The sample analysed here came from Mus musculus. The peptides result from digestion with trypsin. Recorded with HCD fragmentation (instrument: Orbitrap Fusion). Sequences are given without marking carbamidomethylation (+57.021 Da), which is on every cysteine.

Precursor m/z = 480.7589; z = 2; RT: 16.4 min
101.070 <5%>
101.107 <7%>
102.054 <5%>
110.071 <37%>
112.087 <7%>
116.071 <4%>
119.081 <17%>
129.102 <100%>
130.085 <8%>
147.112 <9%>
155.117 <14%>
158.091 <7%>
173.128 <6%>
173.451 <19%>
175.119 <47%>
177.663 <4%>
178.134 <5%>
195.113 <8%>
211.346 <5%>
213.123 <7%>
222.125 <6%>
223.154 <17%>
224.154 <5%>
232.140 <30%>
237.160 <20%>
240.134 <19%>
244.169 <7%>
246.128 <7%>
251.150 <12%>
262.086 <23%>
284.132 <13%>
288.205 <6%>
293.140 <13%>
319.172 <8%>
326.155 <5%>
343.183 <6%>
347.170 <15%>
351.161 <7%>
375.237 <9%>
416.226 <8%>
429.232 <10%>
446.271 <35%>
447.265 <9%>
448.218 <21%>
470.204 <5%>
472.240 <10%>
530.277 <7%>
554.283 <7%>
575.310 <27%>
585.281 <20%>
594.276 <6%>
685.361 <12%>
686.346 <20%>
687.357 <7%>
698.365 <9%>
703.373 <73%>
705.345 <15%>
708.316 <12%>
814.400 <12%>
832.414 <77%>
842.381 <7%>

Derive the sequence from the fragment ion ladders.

Neutral precursor mass: 959.503 Da, from m/z 480.7589 at charge 2+.

Take water plus a proton (19.018) as the start and read the y series from the C-terminus:
y1 175.119: +156.101 = R
y2 288.205: +113.086 = L/I
y3 375.237: +87.032 = S
y4 446.271: +71.034 = A
y5 575.310: +129.039 = E
y6 703.373: +128.063 = Q
y7 832.414: +129.041 = E
From the final y ion to the whole peptide (MH+): 128.10 = K

The sequence assigned to this spectrum is KEQEASLR, and its computed mass is 959.504 Da. Caveat: nothing in these steps tells L from I.

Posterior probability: 0.99
Labelled peaks:
* 175.119 = y1
* 288.205 = y2
* 375.237 = y3
* 446.271 = y4
* 575.310 = y5
* 703.373 = y6
* 832.414 = y7
* 158.091 = y1-NH3
* 685.361 = y6-H2O
* 686.346 = y6-NH3
* 343.183 = y6-H2O++
* 814.400 = y7-H2O
* 240.134 = b2-H2O
* 101.107 = a1
* 472.240 = precursor-NH3++
* 101.070 = imm. Q
* 102.054 = imm. E
* 112.087 = imm. R-NH3